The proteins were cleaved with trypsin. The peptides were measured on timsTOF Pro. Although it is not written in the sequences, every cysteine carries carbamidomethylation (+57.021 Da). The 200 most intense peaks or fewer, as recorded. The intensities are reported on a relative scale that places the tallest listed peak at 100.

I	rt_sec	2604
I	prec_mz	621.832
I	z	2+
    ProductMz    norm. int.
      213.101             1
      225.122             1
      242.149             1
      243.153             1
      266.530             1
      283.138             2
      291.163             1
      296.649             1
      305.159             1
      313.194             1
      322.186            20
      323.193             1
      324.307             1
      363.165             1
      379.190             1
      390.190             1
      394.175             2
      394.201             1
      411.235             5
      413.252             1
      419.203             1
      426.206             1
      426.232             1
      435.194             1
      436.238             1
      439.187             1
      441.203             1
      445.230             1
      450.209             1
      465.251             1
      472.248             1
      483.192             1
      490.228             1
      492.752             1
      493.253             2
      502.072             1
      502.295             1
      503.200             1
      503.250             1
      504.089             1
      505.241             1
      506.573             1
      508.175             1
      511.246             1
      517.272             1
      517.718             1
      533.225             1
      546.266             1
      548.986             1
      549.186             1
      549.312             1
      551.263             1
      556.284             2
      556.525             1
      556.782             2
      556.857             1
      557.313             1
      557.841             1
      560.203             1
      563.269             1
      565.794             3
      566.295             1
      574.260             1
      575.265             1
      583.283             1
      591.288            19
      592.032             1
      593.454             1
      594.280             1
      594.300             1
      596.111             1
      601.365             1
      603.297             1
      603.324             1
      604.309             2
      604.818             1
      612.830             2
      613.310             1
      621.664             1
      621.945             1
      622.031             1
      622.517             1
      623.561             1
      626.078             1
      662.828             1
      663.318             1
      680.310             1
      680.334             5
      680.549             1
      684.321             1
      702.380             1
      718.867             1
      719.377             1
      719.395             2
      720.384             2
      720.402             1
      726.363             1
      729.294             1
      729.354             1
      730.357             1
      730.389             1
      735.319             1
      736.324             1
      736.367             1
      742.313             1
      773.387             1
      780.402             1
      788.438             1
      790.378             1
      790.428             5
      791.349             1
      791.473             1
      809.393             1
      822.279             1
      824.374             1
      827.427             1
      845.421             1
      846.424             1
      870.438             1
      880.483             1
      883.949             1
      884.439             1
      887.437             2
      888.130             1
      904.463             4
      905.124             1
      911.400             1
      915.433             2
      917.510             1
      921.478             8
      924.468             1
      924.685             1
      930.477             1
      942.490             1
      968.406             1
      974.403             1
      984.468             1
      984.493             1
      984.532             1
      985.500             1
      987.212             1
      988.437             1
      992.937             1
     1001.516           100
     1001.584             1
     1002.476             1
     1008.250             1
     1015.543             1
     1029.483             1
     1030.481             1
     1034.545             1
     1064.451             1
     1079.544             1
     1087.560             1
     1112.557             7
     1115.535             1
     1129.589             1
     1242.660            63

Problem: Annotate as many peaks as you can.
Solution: 322.186 (y2 +FR), 591.288 (y5 +PGD), 719.377 (y6 +K), 904.463 (y8 +NA), 1001.516 (y9 +P), 242.149 (b2 +IQ), 921.478 (b9), 305.159 (y2-NH3), 419.203 (y3-H2O), 574.260 (y5-NH3), 773.387 (y7-NH3), 887.437 (y8-NH3), 984.493 (y9-NH3), 492.752 (y9-NH3²⁺), 1112.557 (y10-NH3), 556.284 (y10-H2O²⁺), 556.782 (y10-NH3²⁺), 225.122 (b2-NH3), 788.438 (b8-H2O), 612.830 (precursor-H2O²⁺), 1242.660 (precursor), 283.138 (internal PNA), 411.235 (internal PNAK)

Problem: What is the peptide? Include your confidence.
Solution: IQPNAKPGDFR
Est. probability: 99%

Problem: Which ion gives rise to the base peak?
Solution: The peak at m/z 1001.516 is assigned to y9, which represents the last 9 residues (PNAKPGDFR), charge 1+.

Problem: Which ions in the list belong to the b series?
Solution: b2 and b9.

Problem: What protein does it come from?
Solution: TonB-linked outer membrane protein, SusC/RagA family (SAMN05444388_101374, A0A1M5GE35), residues 851 to 861 (other genes whose proteins hold it: 1).